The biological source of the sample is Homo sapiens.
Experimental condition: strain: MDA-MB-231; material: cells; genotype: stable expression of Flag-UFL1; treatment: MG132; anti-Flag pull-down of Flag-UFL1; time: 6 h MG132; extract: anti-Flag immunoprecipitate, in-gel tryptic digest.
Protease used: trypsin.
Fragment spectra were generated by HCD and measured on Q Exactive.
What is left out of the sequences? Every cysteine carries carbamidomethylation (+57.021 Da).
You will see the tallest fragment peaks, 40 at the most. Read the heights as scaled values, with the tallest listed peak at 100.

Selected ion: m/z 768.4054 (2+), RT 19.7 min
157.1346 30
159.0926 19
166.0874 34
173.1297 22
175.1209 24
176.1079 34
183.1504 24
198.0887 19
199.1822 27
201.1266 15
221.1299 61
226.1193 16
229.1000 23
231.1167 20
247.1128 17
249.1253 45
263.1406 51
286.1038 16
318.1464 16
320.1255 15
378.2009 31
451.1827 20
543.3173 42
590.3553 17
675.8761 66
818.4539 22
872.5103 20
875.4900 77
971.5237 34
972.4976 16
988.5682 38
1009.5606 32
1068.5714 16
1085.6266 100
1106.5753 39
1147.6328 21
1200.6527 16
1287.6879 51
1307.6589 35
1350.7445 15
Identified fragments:
y4	378.2009
y6 +LV	590.3553
y9 +GEV	875.4900
y10 +I	988.5682
y11 +P	1085.6266
y11++	543.3173
y12 +D	1200.6527
y13 +S	1287.6879
b2 +FT	249.1253
b4 +SD	451.1827
b2-H2O	231.1167
b3-H2O	318.1464
a2	221.1299
Proposed sequence: FTSDPIGEVLVSSGK
Confidence: 99%
Mods: none | Molecular formula: C68H110N16O24 | Theoretical neutral mass: 1534.7879 Da | Precursor mass error: +5.4 ppm | Explained intensity: 43% | Bond coverage: 7 of 14 | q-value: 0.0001 | Source protein: Krueppel-like factor 6 (KLF6, Q99612) | Protein positions: 125-139 | Taxon: Homo sapiens | Measured neutral mass: 1534.796 Da